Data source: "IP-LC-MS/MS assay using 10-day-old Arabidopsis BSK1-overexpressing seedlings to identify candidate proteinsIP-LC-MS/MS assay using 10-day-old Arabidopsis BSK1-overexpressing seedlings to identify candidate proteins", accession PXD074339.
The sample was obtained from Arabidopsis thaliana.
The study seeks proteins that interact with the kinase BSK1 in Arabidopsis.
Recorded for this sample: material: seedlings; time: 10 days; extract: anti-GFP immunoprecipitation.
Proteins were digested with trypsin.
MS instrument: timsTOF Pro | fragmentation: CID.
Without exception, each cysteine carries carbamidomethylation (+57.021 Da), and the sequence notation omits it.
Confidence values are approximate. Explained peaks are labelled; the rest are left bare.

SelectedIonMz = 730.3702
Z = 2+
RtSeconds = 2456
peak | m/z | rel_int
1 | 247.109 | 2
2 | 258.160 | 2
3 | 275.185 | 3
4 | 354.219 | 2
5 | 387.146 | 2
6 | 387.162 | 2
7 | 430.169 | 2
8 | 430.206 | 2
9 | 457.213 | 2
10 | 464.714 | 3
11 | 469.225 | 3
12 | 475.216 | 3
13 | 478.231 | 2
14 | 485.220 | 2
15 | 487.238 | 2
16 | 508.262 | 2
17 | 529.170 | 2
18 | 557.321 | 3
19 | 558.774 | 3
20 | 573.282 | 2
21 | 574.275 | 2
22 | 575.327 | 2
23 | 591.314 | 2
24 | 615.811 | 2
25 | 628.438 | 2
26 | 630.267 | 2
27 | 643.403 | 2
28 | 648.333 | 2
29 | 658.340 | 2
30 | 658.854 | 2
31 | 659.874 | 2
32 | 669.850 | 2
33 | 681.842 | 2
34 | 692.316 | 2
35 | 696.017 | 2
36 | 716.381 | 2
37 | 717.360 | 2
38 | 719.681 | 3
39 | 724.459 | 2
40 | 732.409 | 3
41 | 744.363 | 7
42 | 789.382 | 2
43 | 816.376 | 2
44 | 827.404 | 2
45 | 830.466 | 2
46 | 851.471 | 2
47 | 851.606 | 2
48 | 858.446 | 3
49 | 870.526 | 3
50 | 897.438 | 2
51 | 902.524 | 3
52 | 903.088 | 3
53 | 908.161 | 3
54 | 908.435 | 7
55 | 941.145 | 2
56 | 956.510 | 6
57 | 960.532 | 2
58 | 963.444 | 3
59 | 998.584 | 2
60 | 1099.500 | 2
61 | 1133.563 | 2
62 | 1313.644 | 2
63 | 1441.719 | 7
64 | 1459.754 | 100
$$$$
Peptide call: unknown